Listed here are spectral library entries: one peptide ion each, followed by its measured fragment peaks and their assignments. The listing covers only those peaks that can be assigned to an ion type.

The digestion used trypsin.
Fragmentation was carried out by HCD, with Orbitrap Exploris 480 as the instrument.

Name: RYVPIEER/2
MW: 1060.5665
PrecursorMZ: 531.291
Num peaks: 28
157.109 23 y1-H2O
158.093 16 y1-NH3
175.119 88 y1
258.649 5 b4++
287.135 8 y2-NH3
292.178 5 a2
303.144 9 b2-NH3
304.162 100 y2
320.173 5 b2
322.174 6 y5++
340.188 4 int(PIE)
360.191 4 int(YVP)
391.244 11 a3
419.241 26 b3
522.286 9 p-H2O++
522.778 89 p-NH3++
601.385 13 a5
626.313 10 y5-NH3
629.378 21 b5
643.342 41 y5
730.426 26 a6
741.398 12 b6-NH3
742.410 24 y6
758.422 79 b6
859.471 21 a7
870.440 7 b7-NH3
887.464 25 b7
905.472 44 y7
Posterior probability: 0.99

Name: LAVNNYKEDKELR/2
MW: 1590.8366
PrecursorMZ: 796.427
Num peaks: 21
136.076 36 immonium Y
157.133 20 a2
175.118 72 y1
185.128 30 b2
229.091 19 int(NN)
288.201 40 y2
545.331 51 y4
597.819 24 y9++
646.312 23 y10-NH3++
654.836 74 y10++
660.360 21 y5
695.843 24 y11-NH3++
704.372 73 y11++
731.361 19 y12-NH3++
739.872 49 y12++
787.910 100 p-NH3++
789.399 60 y6
917.501 73 y7
1080.559 40 y8
1194.597 46 y9
1308.633 59 y10
Posterior probability: 0.99

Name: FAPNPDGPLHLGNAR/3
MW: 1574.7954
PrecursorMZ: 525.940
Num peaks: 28
120.081 71 immonium F
127.087 5 int(GP-CO)
155.082 9 int(GP)
175.119 18 y1
184.108 26 int(PN-CO)
191.118 30 a2
212.103 61 int(PN)
219.113 10 b2
270.108 6 int(PDG)
334.185 20 y6++
417.221 30 y4
439.254 20 y8++
453.238 5 y13+++
467.765 46 y9++
480.247 5 int(PDGPL)
516.274 5 y10-H2O++
516.766 5 y10-NH3++
530.305 37 y5
564.799 20 y11-H2O++
573.805 100 y11++
617.306 8 int(PDGPLH)
622.314 6 y12-NH3++
630.826 5 y12++
667.364 24 y6
877.500 12 y8
934.522 22 y9
1049.551 16 y10
1146.600 10 y11
Posterior probability: 0.99

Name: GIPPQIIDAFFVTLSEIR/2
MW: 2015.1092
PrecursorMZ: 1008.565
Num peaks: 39
120.081 2 immonium F
143.118 3 a2
167.118 1 int(PP-CO)
171.113 1 b2
175.119 5 y1
195.112 2 int(PP)
198.123 1 int(PQ-CO)
214.154 2 int(QI-CO)
226.118 9 int(PQ)
242.149 1 int(QI)
268.165 1 b3
288.203 6 y2
323.171 11 int(PPQ)
339.203 6 int(PQI)
436.255 11 int(IPPQ)
452.290 1 int(PQII)
504.277 2 y4
549.340 6 int(PPQII)
567.312 2 int(PQIID)
578.368 1 a6
606.359 2 b6
617.365 2 y5
664.367 7 int(PPQIID)
718.409 5 y6
817.472 5 y7
874.983 6 y15++
914.506 2 y16-H2O++
915.003 2 y16-NH3++
923.510 75 y16++
924.009 100 y16++ M+1
964.546 8 y8
1111.614 9 y9
1182.651 13 y10
1297.678 17 y11
1410.765 18 y12
1523.846 10 y13
1634.878 1 y14-NH3
1651.912 4 y14
1748.969 9 y15
Posterior probability: 0.99